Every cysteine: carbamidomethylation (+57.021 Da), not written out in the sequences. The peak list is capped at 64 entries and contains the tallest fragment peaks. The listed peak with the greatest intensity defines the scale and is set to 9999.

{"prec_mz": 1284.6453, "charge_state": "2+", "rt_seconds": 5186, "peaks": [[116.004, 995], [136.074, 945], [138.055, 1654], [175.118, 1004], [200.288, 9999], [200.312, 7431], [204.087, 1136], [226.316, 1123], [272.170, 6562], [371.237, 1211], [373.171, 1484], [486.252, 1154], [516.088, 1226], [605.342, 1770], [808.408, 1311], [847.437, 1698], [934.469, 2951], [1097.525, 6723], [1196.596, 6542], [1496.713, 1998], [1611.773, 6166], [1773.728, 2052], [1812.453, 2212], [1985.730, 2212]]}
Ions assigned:
175.118: y1 +R
272.170: y2 +P
371.237: y3 +V
605.342: y5 +SF
847.437: y7 +QN
934.469: y8 +S
1097.525: y9 +Y
1196.596: y10 +V
1611.773: y14
486.252: b5
373.171: internal DSLG
136.074: immonium Y
Likeliest peptide: IDSLGLGSTLDSNVVYSQNSFVPR
ID confidence: highly likely
Modified residues: none | Chemical formula: C112H178N30O39 | Calculated mass: 2567.2867 Da | Error: -4.2 ppm | Backbone bonds with an ion: 10 of 23 | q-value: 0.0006 | Source protein: Apolipophorins (LOC408961, A0A7M7SQ18) | Position in protein: 617-640

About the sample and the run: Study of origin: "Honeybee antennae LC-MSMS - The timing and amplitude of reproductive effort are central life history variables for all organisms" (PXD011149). The biological source of the sample is Apis mellifera. The study asks why honey bees selected for royal jelly production raise far more queens, focusing on sensory differences in nurse bees. Antennal proteomes of nurse bees from unselected Italian bees and royal jelly bees (3 colonies each) were compared by label-free quantification. The peptides result from digestion with trypsin. Measured on Q Exactive.